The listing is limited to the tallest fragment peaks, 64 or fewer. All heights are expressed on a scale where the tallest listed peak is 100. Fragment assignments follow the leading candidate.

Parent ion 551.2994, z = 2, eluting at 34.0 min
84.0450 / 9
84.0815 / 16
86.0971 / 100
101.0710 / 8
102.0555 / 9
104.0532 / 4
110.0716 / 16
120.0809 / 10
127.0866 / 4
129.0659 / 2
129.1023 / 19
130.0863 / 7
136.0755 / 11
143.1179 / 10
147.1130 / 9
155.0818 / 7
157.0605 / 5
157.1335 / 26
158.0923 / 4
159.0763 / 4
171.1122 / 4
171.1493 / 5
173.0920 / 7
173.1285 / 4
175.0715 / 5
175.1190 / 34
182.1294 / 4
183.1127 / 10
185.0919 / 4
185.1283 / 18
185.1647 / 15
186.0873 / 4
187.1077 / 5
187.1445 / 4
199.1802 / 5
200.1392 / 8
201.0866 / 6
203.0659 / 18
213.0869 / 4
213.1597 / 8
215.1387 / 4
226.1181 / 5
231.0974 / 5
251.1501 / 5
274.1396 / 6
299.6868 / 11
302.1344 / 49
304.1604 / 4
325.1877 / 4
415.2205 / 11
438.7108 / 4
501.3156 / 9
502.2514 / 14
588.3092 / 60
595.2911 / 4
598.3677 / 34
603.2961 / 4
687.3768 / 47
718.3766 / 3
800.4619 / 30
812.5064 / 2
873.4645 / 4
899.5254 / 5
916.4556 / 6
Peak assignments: 175.1190 [y1]; 304.1604 [y2]; 588.3092 [y5]; 687.3768 [y6]; 800.4619 [y7]; 899.5254 [y8]; 203.0659 [b2]; 302.1344 [b3]; 415.2205 [b4]; 158.0923 [y1-NH3]; 175.0715 [a2]; 274.1396 [a3]; 185.1647 [internal-VL-CO]; 186.0873 [internal-GQ]; 213.1597 [internal-VL]; 84.0450 [immonium E-H2O]; 86.0971 [immonium L/I]; 101.0710 [immonium Q]; 102.0555 [immonium E]
What it could be:
* SDVLVGQVER, probability 99%
Modified residues: none
Mass error: +1.5 ppm
Explained intensity: 55%
Cleavages seen: 6 of 9
Protein: Glycosyl transferase, group 1 (MXAN_5333, Q1D1J0)
Position in protein: 677-686

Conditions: The sample was sourced from Myxococcus xanthus DK 1622. The sample: strain: DK1622 derivative. The proteins had been digested by trypsin. MS/MS acquired on Q Exactive.